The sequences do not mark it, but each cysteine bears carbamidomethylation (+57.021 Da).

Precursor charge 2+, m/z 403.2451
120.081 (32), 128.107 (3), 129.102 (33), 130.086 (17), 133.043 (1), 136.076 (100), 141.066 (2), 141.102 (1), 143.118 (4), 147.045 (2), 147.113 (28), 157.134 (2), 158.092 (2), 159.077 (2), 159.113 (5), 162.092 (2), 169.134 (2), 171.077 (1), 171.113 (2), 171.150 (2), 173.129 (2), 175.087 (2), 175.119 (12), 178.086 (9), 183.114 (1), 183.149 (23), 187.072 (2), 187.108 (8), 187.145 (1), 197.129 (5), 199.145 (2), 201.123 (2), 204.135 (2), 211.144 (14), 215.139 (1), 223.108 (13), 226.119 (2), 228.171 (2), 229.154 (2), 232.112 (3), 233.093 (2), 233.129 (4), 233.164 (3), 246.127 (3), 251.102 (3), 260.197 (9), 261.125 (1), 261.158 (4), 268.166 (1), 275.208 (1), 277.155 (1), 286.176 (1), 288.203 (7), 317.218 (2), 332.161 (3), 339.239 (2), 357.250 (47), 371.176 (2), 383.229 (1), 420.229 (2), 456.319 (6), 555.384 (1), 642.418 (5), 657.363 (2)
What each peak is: {"136.08": "imm(Y)", "357.25": "y3", "129.10": "y1-H2O", "147.11": "y1", "183.15": "internal-PI-CO", "130.09": "y1-NH3", "211.14": "internal-PI", "223.11": "a2", "260.20": "y2", "187.11": "internal-SV", "456.32": "y4", "159.11": "internal-SV-CO", "197.13": "internal-VP", "642.42": "y6", "251.10": "b2", "332.16": "b3-H2O", "233.09": "b2-H2O", "169.13": "internal-VP-CO", "171.15": "internal-VV-CO", "339.24": "y3-H2O", "199.15": "internal-VV", "286.18": "internal-SVV", "268.17": "internal-SVV-H2O", "383.23": "internal-SVVP", "555.38": "y5"}
Rank 1: YSVVPIK (99%)
Modified residues: none
Formula: C39H64N8O10
Explained intensity: 72%
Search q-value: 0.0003
Protein's organism: Treponema denticola
Order not shown by the fragments: none

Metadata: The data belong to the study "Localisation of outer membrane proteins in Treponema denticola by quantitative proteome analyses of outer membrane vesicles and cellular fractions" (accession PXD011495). The sample was prepared from Treponema denticola ATCC 35405. The sample: strain: ATCC 35405. Proteins were digested with trypsin. Tandem mass spectra were obtained on Q Exactive by means of HCD fragmentation.